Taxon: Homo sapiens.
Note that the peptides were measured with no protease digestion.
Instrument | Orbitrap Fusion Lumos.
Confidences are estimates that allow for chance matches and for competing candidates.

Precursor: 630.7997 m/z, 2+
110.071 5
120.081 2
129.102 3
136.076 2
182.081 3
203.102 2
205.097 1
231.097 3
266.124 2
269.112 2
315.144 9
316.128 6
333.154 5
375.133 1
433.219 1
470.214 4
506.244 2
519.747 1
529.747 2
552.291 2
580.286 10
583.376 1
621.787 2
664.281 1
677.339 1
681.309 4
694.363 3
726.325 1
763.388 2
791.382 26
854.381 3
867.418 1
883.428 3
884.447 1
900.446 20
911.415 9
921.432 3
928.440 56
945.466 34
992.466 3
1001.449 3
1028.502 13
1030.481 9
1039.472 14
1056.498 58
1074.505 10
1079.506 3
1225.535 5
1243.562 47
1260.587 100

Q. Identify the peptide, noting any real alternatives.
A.
1. REFFPNHQW: 99%

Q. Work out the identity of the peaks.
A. {"imm(H)": 110.071, "imm(F)": 120.081, "y1": 205.097, "HQ internal": 266.124, "y2-18": 315.144, "y2-17": 316.128, "y2": 333.154, "b3": 433.219, "y3": 470.214, "b8-18(2+)": 519.747, "a4": 552.291, "b4": 580.286, "parent-18(2+)": 621.787, "y5-17": 664.281, "b5": 677.339, "y5": 681.309, "a6": 763.388, "b6": 791.382, "a7": 900.446, "b7-17": 911.415, "b7": 928.440, "a8": 1028.502, "b8-17": 1039.472, "b8": 1056.498, "parent": 1260.587}